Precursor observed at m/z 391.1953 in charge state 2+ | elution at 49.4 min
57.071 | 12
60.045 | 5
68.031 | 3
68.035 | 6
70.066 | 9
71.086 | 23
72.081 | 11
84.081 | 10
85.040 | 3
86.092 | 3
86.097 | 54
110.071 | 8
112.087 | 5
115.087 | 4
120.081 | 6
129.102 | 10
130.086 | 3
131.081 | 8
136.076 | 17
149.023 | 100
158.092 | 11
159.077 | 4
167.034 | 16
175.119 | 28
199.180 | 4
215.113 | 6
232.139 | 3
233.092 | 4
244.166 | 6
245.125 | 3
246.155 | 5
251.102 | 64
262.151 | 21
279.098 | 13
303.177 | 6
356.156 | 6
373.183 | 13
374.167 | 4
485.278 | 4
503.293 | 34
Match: DYLSAGR
Assignment confidence: 90%
PTMs: none; Theoretical neutral mass: 780.3766 Da; Precursor mass error: -0.7 ppm; Matched intensity: 50%; Backbone bonds with an ion: 4 of 6; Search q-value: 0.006; Observed mass: 780.376 Da
Matched peaks:
57.071 | 12 [n/a]
60.045 | 5 [immonium S]
68.031 | 3 [n/a]
68.035 | 6 [n/a]
70.066 | 9 [n/a]
71.086 | 23 [n/a]
72.081 | 11 [n/a]
84.081 | 10 [n/a]
85.040 | 3 [n/a]
86.092 | 3 [n/a]
86.097 | 54 [immonium L/I]
110.071 | 8 [n/a]
112.087 | 5 [immonium R-NH3]
115.087 | 4 [n/a]
120.081 | 6 [n/a]
129.102 | 10 [n/a]
130.086 | 3 [n/a]
131.081 | 8 [int. SA-CO]
136.076 | 17 [immonium Y]
149.023 | 100 [n/a]
158.092 | 11 [y1-NH3]
159.077 | 4 [int. SA]
167.034 | 16 [n/a]
175.119 | 28 [y1]
199.180 | 4 [n/a]
215.113 | 6 [y2-NH3]
232.139 | 3 [y2]
233.092 | 4 [n/a]
244.166 | 6 [n/a]
245.125 | 3 [n/a]
246.155 | 5 [n/a]
251.102 | 64 [a2]
262.151 | 21 [n/a]
279.098 | 13 [b2]
303.177 | 6 [y3]
356.156 | 6 [n/a]
373.183 | 13 [y4-NH3]
374.167 | 4 [b3-H2O]
485.278 | 4 [y5-H2O]
503.293 | 34 [y5]

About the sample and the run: The material is from Arabidopsis thaliana. Recorded for this sample: material: flowers, immunoprecipitated. Enzyme used for proteolysis: trypsin. Mass spectrometer: Q Exactive.